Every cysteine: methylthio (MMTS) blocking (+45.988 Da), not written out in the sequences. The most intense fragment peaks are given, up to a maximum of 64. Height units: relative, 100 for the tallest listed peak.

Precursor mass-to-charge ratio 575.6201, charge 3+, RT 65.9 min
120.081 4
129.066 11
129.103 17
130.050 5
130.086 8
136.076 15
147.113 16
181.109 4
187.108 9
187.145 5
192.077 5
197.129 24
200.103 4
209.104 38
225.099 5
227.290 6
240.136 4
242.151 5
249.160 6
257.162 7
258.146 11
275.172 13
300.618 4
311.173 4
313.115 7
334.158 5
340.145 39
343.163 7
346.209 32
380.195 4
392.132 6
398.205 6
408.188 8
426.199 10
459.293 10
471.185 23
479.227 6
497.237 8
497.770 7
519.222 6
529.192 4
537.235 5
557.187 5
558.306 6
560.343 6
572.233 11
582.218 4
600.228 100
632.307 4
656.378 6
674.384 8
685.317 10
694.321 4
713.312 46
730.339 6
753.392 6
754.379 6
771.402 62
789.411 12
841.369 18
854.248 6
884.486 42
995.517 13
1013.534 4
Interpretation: AHMMEIQIN(-nh3)GGTIAQK (likely)
Neutral mass: 1723.838 Da
Explained peaks:
120.081 4 n/a
129.066 11 n/a
129.103 17 y1-18
130.050 5 n/a
130.086 8 y1-17
136.076 15 n/a
147.113 16 y1
181.109 4 a2
187.108 9 n/a
187.145 5 n/a
192.077 5 n/a
197.129 24 n/a
200.103 4 int(AQ)
209.104 38 b2
225.099 5 n/a
227.290 6 n/a
240.136 4 n/a
242.151 5 int(IQ)
249.160 6 n/a
257.162 7 y2-18
258.146 11 y2-17
275.172 13 y2
300.618 4 b5(2+)
311.173 4 n/a
313.115 7 int(N(-nh3)GGT)
334.158 5 n/a
340.145 39 b3
343.163 7 n/a
346.209 32 y3
380.195 4 n/a
392.132 6 int(MME)
398.205 6 n/a
408.188 8 n/a
426.199 10 n/a
459.293 10 y4
471.185 23 b4
479.227 6 n/a
497.237 8 n/a
497.770 7 y10-18(2+)
519.222 6 n/a
529.192 4 int(HMME)
537.235 5 n/a
557.187 5 n/a
558.306 6 n/a
560.343 6 y5
572.233 11 a5
582.218 4 b5-18
600.228 100 b5
632.307 4 n/a
656.378 6 y7-18
674.384 8 y7
685.317 10 a6
694.321 4 n/a
713.312 46 b6
730.339 6 n/a
753.392 6 y8-18
754.379 6 y8-17
771.402 62 y8
789.411 12 n/a
841.369 18 b7
854.248 6 n/a
884.486 42 y9
995.517 13 y10-17
1013.534 4 n/a

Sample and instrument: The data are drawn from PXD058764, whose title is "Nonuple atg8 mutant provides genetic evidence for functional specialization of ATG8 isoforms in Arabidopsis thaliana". Sample from Arabidopsis thaliana. Experimental condition: strain: Col-0; material: seedlings, 7-day-old; extract: streptavidin pull-down of biotinylated proteins, on-bead trypsin digest. Protein digestion was performed with trypsin. Which instrument and fragmentation? Orbitrap Exploris 480 and HCD.